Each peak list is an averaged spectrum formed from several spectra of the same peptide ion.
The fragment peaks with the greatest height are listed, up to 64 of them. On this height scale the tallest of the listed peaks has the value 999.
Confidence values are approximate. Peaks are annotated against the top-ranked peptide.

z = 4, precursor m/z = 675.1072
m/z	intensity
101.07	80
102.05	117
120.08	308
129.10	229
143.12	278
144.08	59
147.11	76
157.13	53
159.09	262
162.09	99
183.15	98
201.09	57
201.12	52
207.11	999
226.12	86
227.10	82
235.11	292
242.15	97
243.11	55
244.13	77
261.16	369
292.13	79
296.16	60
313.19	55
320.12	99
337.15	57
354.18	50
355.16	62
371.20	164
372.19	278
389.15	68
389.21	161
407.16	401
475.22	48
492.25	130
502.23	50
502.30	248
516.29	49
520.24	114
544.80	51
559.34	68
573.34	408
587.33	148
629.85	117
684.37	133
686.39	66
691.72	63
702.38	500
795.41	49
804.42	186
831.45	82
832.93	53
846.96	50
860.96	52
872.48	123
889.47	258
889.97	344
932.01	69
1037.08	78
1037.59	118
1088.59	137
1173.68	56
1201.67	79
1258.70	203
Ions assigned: {"y1 +K": 147.11, "y2 +N": 261.16, "y3 +Q": 389.21, "y4 +L": 502.30, "y5 +A": 573.34, "y6 +E": 702.38, "y8 +GI": 872.48, "b2 +SF": 235.11, "b3 +G": 292.13, "b4 +D": 407.16, "b5 +I": 520.24, "y1-H2O": 129.10, "y2-NH3": 244.13, "y3-H2O": 371.20, "y3-NH3": 372.19, "y6-H2O": 684.37, "b4-H2O": 389.15, "b5-H2O": 502.23, "a2": 207.11, "a5": 492.25, "int. EA": 201.09, "int. IS": 201.12, "int. LQ": 242.15, "int. QN": 243.11, "int. ALQ": 313.19, "int. FGD": 320.12, "Q immonium": 101.07, "E immonium": 102.05, "F immonium": 120.08}
Likeliest peptide: SFGDIPLVHGM(cam)PFISGIGIEALQNK [0.45]; else SFGDIPLVH(cam)GMPFISGIGIEALQNK [0.45]
Same sequence; the site is what is uncertain.
Protein: PTS system galactitol-specific EIIB component (gatB, P37188)
Position in protein: 63-87
Organism: Escherichia coli

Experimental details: Source species: Escherichia coli. Fragmentation technique: HCD.